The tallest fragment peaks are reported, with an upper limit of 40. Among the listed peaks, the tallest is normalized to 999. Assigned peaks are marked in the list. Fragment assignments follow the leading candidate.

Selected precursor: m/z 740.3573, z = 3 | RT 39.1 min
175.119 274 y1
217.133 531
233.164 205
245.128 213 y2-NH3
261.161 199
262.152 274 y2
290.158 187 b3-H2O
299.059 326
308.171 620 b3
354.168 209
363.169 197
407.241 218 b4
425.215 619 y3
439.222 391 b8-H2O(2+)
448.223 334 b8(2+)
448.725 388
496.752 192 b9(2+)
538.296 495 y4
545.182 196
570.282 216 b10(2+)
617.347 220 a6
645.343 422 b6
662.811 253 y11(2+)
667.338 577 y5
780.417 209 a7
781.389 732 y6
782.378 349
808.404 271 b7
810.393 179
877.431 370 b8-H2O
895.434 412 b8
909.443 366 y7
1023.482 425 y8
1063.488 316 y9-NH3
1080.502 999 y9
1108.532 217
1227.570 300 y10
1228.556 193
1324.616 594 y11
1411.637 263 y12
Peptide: GIHVTHYSPFGNQNELYSR, 0.99
Modifications: none; Elemental formula: C99H143N29O30; Error: -2.5 ppm; Share of listed intensity explained: 77%; Bond coverage: 15 of 18; Organism: Aspergillus brasiliensis

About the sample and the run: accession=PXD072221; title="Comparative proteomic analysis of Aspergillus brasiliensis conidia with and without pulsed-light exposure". Source organism: Aspergillus brasiliensis CBS 101740. Recorded for this sample: strain: CBS 101740; material: conidia; treatment: untreated control; dose: 0 J/cm2. Digestion: trypsin. Spectra were acquired on Q Exactive HF.